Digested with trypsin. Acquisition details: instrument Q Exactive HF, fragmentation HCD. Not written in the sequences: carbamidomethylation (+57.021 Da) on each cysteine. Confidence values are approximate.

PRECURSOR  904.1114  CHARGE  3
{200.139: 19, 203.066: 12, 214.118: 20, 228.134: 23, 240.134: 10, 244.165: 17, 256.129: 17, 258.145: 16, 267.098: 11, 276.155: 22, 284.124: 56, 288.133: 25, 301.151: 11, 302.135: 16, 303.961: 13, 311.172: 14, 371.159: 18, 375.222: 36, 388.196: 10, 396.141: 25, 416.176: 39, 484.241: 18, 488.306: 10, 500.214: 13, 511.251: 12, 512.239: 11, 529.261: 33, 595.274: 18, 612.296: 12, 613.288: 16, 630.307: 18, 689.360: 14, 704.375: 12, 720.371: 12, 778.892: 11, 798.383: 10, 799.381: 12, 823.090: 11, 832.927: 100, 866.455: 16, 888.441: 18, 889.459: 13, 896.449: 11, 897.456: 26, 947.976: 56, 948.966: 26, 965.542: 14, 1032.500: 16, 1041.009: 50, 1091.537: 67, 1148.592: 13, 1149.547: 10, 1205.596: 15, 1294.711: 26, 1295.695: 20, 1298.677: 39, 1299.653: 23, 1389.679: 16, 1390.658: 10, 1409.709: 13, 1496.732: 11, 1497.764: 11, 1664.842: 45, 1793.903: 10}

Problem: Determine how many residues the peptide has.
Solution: Length: 25 residues.

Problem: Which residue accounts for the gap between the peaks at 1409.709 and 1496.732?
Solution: The difference is 87.023, which corresponds to serine (S), residue mass 87.032.

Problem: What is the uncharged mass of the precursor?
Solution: Multiplying (m/z − 1.00728) by 3 gives a neutral mass of 2709.312 Da.

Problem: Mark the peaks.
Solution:
  276.155 y2 +EK
  375.222 y3 +V
  488.306 y4 +I
  866.455 y7 +TNY
  965.542 y8 +V
  1294.711 y12
  1409.709 y13 +D
  1496.732 y14 +S
  1664.842 y16 +PA
  832.927 y16^2
  1793.903 y17 +E
  897.456 y17^2
  947.976 y18^2 +T
  1041.009 y19^2 +W
  1091.537 y20^2 +T
  203.066 b2 +DS
  302.135 b3 +V
  416.176 b4 +N
  529.261 b5 +L
  630.307 b6 +T
  258.145 y2-H2O
  888.441 y17-H2O^2
  1032.500 y19-NH3^2
  284.124 b3-H2O
  511.251 b5-H2O
  512.239 b5-NH3
  612.296 b6-H2O
  613.288 b6-NH3
  798.383 b7-H2O
  200.139 NL-CO internal
  214.118 VN internal
  228.134 NL internal
  256.129 PAS internal
  288.133 TW internal
  301.151 SVN internal

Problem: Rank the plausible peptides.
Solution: DSVNLTWTEPASDGGSKVTNYIVEK
Certainty: 99%

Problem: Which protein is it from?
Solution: Titin (Ttn, A2ASS6), residues 32925 to 32949.